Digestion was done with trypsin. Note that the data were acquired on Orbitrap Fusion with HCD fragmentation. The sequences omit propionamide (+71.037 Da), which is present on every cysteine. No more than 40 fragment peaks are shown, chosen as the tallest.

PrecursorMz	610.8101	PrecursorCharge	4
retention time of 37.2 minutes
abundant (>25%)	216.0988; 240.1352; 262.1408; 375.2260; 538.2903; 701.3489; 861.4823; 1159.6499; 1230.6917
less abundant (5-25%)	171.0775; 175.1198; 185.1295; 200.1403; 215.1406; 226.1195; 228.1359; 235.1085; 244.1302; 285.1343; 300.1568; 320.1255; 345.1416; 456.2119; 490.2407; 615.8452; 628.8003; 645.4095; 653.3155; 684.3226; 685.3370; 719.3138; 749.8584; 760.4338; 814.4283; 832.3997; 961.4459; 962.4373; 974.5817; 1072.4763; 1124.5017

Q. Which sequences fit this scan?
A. TNEKVELQELNDRFAN(+0.98)YIDK (confidence 98%)

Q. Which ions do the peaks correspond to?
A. int LN-CO = 200.1403, b(2) = 216.0988, int LN = 228.1359, y(2)-H2O = 244.1302, y(2) = 262.1408, b(3) = 345.1416, y(3) = 375.2260, b(4)-NH3 = 456.2119, int DRFA = 490.2407, y(4) = 538.2903, y(10)^2+ = 628.8003, y(5) = 653.3155, b(6)-NH3 = 684.3226, y(11)^2+ = 685.3370, b(6) = 701.3489, y(12)^2+ = 749.8584, b(7) = 814.4283

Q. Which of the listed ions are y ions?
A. y2, y3, y4, y5, y10, y11 and y12.

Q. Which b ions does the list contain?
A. b2, b3, b6 and b7.

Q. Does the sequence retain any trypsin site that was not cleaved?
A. 2, after K4 and R13.

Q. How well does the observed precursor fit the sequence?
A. The error is +8.0 ppm relative to the theoretical m/z of 610.8052.